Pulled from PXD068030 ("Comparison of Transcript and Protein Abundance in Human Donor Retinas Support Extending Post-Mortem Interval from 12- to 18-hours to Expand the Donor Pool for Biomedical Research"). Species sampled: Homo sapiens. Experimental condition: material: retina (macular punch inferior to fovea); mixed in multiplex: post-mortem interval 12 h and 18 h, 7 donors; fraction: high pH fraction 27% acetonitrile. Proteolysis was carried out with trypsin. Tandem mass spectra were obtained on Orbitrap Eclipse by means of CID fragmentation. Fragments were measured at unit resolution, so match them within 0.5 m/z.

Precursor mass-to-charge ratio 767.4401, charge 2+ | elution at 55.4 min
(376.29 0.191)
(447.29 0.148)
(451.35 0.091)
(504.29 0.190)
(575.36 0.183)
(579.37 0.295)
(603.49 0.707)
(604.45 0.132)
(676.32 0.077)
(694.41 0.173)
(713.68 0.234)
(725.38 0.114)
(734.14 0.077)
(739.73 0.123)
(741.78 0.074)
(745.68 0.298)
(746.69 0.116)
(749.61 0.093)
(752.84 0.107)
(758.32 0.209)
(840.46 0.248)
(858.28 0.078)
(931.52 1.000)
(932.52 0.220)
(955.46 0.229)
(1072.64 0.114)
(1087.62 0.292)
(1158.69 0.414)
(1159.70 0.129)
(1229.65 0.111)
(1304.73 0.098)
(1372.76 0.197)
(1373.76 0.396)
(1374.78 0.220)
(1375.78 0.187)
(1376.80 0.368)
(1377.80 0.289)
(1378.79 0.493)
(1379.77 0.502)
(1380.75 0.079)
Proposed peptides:
* [TMTpro]-AAGVPSATITWR (0.99)
Mods: a TMTpro tag on the N-terminus
Chemical formula: C63[13C]7H113N17[15N]2O19
Intensity explained: 46%
From protein: Basement membrane-specific heparan sulfate proteoglycan core protein (HSPG2, P98160)
Position in protein: 1979-1990
Neutral mass: 1532.866 Da
Stretches of unproven order: P5-A7, T10-R12
Peak identities:
(376.29 0.191) b1
(447.29 0.148) b2
(451.35 0.091) n/a
(504.29 0.190) b3
(575.36 0.183) y4
(579.37 0.295) n/a
(603.49 0.707) b4
(604.45 0.132) b4 13C
(676.32 0.077) y5
(694.41 0.173) n/a
(713.68 0.234) n/a
(725.38 0.114) n/a
(734.14 0.077) n/a
(739.73 0.123) n/a
(741.78 0.074) n/a
(745.68 0.298) n/a
(746.69 0.116) n/a
(749.61 0.093) n/a
(752.84 0.107) n/a
(758.32 0.209) precursor-H2O^2
(840.46 0.248) b7-H2O
(858.28 0.078) n/a
(931.52 1.000) y8
(932.52 0.220) y8 13C
(955.46 0.229) n/a
(1072.64 0.114) b9
(1087.62 0.292) y10
(1158.69 0.414) y11
(1159.70 0.129) y11 13C
(1229.65 0.111) n/a
(1304.73 0.098) n/a
(1372.76 0.197) n/a
(1373.76 0.396) n/a
(1374.78 0.220) n/a
(1375.78 0.187) n/a
(1376.80 0.368) n/a
(1377.80 0.289) n/a
(1378.79 0.493) n/a
(1379.77 0.502) n/a
(1380.75 0.079) n/a